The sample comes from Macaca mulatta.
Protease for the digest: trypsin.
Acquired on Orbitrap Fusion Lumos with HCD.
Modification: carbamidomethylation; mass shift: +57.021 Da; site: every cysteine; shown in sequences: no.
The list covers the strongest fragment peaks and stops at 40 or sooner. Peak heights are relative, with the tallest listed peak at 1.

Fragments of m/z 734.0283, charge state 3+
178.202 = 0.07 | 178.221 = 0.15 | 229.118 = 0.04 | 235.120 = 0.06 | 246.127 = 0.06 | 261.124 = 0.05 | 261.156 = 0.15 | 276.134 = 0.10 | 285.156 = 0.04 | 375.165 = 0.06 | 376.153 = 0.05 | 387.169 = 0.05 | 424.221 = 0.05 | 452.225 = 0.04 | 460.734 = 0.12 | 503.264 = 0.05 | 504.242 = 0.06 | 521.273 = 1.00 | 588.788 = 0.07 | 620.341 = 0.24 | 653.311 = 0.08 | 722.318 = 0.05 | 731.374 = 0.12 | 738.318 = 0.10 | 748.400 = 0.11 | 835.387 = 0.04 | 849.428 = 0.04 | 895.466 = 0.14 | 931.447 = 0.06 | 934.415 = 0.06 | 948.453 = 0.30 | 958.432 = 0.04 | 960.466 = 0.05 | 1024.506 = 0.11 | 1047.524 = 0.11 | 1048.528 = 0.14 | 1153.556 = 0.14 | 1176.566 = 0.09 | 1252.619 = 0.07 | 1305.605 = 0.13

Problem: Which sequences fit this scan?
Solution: TSNNPHSPIVEEFQVPYNK
P(correct): 0.99

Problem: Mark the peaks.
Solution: 229.118 = int. VE, 235.120 = int. PH, 261.124 = int. PY, 261.156 = y2+, 276.134 = int. FQ, 375.165 = int. PYN, 424.221 = y3+, 503.264 = y4-H2O+, 504.242 = y4-NH3+, 521.273 = y4+, 588.788 = b11++, 620.341 = y5+, 653.311 = b12++, 731.374 = y6-NH3+, 738.318 = b7+, 748.400 = y6+, 895.466 = y7+, 948.453 = b9+, 1024.506 = y8+, 1047.524 = b10+, 1048.528 = b10+ M+1, 1153.556 = y9+, 1176.566 = b11+, 1252.619 = y10+, 1305.605 = b12+

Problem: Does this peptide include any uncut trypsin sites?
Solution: No site was missed.

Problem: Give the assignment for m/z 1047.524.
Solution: The ion b10+ accounts for m/z 1047.524: the first 10 residues (TSNNPHSPIV), charge 1+.